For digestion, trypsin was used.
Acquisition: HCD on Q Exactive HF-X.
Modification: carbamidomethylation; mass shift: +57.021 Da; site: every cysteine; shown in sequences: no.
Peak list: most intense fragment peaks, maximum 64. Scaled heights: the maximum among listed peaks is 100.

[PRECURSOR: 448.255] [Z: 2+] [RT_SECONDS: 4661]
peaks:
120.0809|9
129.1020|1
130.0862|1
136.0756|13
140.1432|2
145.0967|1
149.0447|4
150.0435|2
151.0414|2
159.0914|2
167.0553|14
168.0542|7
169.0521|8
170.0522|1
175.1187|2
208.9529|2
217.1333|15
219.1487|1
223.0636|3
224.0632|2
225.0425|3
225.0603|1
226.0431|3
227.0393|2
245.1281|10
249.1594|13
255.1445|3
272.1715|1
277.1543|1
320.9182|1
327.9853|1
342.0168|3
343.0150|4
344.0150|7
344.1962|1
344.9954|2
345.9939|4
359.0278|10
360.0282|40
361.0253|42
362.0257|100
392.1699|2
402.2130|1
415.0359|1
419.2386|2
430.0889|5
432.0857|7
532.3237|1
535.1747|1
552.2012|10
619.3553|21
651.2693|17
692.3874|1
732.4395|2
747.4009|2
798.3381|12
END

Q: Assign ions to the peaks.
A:
619.3553 y5+
249.1594 a2+
136.0756 immonium Y
120.0809 immonium F
255.1445 y2-NH3+
175.1187 y1+
732.4395 y6+
419.2386 y3+
277.1543 b2+
532.3237 y4+
402.2130 y3-NH3+
272.1715 y2+

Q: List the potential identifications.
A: YISLFPR, probability 0.99

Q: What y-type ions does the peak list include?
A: y1, y2, y3, y4, y5 and y6.